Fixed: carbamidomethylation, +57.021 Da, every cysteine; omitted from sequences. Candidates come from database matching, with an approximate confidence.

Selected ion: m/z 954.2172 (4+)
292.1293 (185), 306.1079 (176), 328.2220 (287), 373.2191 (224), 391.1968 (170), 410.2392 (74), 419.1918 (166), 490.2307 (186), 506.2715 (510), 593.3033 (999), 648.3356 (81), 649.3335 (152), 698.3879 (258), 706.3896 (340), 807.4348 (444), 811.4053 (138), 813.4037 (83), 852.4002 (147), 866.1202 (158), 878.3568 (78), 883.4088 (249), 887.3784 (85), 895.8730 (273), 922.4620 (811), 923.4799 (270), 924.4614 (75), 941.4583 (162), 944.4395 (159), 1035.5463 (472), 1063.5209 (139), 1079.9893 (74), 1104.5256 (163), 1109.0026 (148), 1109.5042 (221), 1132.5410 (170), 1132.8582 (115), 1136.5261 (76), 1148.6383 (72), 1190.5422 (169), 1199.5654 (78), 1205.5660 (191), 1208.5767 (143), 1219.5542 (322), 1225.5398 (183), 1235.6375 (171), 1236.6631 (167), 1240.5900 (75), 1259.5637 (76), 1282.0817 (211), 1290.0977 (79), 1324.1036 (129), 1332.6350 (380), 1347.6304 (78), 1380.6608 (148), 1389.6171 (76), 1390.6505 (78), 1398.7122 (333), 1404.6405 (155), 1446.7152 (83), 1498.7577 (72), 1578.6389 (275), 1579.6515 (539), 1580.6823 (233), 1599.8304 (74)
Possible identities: {"VVGYAFDQVDDHLQTPYHETVYSLLDTLSPAYR picked at isotope +1": "75%", "VVGYAFDQVDDHLQ(deam)TPYHETVYSLLDTLSPAYR": "5%", "VVGYAFDQ(deam)VDDHLQTPYHETVYSLLDTLSPAYR": "5%"}
Protein: GSK3B-interacting protein (GSKIP, Q9P0R6); Position in protein: 87-119; Species: Homo sapiens
Interpreted peaks, taking the likeliest candidate: y5 at 593.3033 | y8 at 922.4620 | y4 at 506.2715 | y9 at 1035.5463 | y7 at 807.4348 | y6 at 706.3896 | y12 at 1398.7122 | y31+++ at 1205.5660 | internal-FDQV at 490.2307 | internal-GYA at 292.1293 | internal-VGYA at 391.1968 | internal-SPAY at 419.1918 | b24-H2O++ at 1380.6608 | b23-H2O++ at 1324.1036 | y16-NH3++ at 924.4614 | y10 at 1148.6383

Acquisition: The biological material was derived from Homo sapiens. Digested with trypsin. Fragmentation mode: HCD.